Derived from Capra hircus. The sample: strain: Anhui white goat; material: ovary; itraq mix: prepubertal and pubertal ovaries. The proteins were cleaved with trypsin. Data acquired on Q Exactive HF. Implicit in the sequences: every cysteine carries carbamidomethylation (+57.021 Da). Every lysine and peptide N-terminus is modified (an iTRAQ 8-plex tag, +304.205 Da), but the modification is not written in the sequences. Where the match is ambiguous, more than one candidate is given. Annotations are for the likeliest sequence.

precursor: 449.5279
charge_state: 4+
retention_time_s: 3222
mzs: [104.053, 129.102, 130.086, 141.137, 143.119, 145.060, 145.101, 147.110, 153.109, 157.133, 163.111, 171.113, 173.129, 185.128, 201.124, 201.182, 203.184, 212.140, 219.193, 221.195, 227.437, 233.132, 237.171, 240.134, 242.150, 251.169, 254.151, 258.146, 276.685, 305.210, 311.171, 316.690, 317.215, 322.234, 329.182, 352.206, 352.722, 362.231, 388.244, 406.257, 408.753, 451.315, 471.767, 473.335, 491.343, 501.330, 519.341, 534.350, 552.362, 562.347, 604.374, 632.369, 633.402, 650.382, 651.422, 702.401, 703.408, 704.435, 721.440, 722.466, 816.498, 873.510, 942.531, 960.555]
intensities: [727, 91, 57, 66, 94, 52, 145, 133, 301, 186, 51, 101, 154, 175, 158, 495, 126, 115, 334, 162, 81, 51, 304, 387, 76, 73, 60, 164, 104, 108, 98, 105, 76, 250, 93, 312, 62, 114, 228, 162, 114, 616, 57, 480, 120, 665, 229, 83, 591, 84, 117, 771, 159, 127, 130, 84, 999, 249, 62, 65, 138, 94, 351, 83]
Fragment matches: nothing assigned
Proposed sequence: not identified
Measured neutral mass: 1794.082 Da